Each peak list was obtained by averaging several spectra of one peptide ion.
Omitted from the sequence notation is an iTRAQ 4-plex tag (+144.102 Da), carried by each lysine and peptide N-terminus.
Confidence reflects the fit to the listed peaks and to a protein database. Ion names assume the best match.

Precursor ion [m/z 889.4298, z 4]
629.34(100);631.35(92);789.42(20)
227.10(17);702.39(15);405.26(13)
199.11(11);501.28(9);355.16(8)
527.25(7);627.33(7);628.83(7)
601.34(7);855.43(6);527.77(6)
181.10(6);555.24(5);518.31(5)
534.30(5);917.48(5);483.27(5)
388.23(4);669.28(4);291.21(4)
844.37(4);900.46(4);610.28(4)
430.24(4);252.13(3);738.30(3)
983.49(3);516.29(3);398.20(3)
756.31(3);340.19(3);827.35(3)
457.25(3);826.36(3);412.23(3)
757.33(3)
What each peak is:
181.10 internal PT-H2O
199.11 internal PT
227.10 internal PE
291.21 y(1)
340.19 internal PEL
355.16 internal QPE
388.23 y(2)-NH3
398.20 internal PTAQ
405.26 y(2)
412.23 b(3)-H2O
430.24 b(3)
483.27 b(4)-H2O
501.28 b(4)
516.29 y(3)-H2O
527.25 internal PTAEQ
534.30 y(3)
555.24 internal PEQAE
601.34 a(5)
628.83 y(10)++
629.34 b(5)
631.35 y(4)
669.28 internal PEQAEN
702.39 y(5)
789.42 y(6)
855.43 b(7)
900.46 y(7)-NH3
917.48 y(7)
983.49 b(8)
Leading candidate: SPTAQPEQAENSAPTAEQTESPELQSAPENK (90%)
Modified residues: only the fixed ones | Elemental formula: C142[13C]6H236N40[15N]2O59 | Calculated monoisotopic mass: 3553.6900 Da | Source protein: Merozoite surface protein 2 (MSP2, P50498) | Protein positions: 173-203 | Taxon: Plasmodium falciparum

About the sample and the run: This one is from Plasmodium falciparum. Spectra were acquired by HCD fragmentation.